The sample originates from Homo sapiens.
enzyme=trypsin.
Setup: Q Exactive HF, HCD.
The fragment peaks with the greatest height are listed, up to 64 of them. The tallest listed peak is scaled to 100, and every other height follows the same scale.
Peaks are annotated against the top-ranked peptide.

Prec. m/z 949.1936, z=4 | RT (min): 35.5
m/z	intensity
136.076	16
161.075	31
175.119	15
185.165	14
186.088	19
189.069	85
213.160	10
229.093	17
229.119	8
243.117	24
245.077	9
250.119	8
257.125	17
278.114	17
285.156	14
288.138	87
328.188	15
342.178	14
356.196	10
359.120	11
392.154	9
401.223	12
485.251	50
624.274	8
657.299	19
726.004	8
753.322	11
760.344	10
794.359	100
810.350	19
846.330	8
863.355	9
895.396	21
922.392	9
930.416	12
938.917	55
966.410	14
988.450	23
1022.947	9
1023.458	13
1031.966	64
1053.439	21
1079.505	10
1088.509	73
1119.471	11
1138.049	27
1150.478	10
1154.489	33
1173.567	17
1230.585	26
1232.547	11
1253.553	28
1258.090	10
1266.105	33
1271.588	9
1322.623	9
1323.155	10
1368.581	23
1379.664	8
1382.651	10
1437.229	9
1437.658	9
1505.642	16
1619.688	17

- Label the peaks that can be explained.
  {"y1 +R": 175.119, "y3 +YF": 485.251, "y5 +GD": 657.299, "y6 +H": 794.359, "y8 +GD": 966.410, "y9 +S": 1053.439, "y10 +T": 1154.489, "y11 +V": 1253.553, "y12 +D": 1368.581, "y13 +H": 1505.642, "y13 2+": 753.322, "y14 +N": 1619.688, "y14 2+": 810.350, "y16 2+ +GI": 895.396, "y17 2+ +S": 938.917, "y18 2+ +V": 988.450, "y19 2+ +S": 1031.966, "y20 2+ +I": 1088.509, "y20 3+": 726.004, "y21 2+ +V": 1138.049, "y22 2+ +A": 1173.567, "y23 2+ +N": 1230.585, "y24 2+ +A": 1266.105, "y26 2+ +NL": 1379.664, "b2 +GM": 189.069, "b3 +V": 288.138, "b4 +L": 401.223, "b8": 922.392, "b10 +NN": 1150.478, "y19-NH3 2+": 1023.458, "y20-H2O 2+": 1079.505, "a2": 161.075, "int VL-CO": 185.165, "int AN": 186.088, "int VL": 213.160, "int NN": 229.093, "int LD": 229.119, "int DE": 245.077, "int NY-CO": 250.119, "int ANA": 257.125, "int NY": 278.114, "int NAV": 285.156, "int VLD": 328.188, "int NNL": 342.178, "int ANAV": 356.196, "int DEN": 359.120, "int NYN": 392.154, "immonium Y": 136.076}

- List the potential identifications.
  GMVLDENYNNLANAVISVSGINHDVTSGDHGDYFR (confidence 0.99)